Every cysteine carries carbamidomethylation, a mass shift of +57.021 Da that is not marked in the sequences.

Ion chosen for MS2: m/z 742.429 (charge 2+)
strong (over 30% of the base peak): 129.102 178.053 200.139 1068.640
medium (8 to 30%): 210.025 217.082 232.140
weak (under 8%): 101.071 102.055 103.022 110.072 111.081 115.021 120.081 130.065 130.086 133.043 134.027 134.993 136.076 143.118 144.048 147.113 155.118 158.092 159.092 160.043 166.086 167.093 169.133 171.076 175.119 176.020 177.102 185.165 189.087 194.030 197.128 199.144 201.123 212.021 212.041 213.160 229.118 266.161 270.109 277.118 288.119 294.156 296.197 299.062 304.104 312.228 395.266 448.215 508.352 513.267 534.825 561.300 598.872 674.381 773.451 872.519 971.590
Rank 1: SEAKPVVVLLTDGR (prob. 99%)
PTMs: none; Elemental formula: C65H114N18O21; Intensity explained: 29%; Bond coverage: 11 of 13; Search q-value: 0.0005; Protein: VWFA domain-containing protein (BOX15_Mlig011403g1, A0A267FGI2); Species: Macrostomum lignano; Observed mass: 1482.843 Da; Stretches of unproven order: S1-E2, T11-D12
Ion assignments:
102.055,imm E
158.092,y1-NH3
175.119,y1
189.087,a2
217.082,b2
232.140,y2
270.109,b3-H2O
288.119,b3
296.197,internal-PVV
312.228,internal-VVL
395.266,internal-PVVV
448.215,y4
508.352,internal-PVVVL
513.267,b5
534.825,y10++
561.300,y5
598.872,y11++
674.381,y6
773.451,y7
872.519,y8
971.590,y9
1068.640,y10

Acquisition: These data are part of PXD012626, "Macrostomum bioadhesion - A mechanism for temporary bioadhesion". The sample analysed here came from Macrostomum lignano. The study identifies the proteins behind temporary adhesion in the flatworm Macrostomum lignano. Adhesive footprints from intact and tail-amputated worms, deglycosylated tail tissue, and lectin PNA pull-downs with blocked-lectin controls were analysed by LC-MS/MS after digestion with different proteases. Sample details: strain: DV1; material: adhesive footprints. Digestion enzyme: trypsin. Spectra from Q Exactive, fragmentation method HCD.